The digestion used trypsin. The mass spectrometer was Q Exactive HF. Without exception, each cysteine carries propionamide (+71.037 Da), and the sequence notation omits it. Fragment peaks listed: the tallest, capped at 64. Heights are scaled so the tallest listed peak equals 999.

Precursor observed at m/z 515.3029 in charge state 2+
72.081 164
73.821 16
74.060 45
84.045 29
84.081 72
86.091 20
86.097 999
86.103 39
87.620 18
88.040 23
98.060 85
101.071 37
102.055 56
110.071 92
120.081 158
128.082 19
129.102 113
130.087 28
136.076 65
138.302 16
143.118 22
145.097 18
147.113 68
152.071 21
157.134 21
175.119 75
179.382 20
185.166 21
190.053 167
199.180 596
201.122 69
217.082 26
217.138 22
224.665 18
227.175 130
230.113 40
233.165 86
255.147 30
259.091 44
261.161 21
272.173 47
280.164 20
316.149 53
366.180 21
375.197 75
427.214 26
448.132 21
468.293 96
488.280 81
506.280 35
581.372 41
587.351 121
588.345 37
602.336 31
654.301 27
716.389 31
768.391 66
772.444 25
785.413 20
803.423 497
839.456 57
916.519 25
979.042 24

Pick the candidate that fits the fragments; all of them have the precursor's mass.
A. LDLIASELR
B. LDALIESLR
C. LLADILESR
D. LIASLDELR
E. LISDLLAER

Which one? E, LISDLLAER.

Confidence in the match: near certain, 98%
Labelled peaks:
L/I immonium	86.10
a(2)	199.18
y(7)	803.42
b(2)	227.18
y(4)	488.28
y(1)	175.12
y(3)	375.20
internal IS	201.12
E immonium	102.06
internal ISD	316.15
y(6)	716.39
E-H2O immonium	84.05
D immonium	88.04
y(7)-H2O	785.41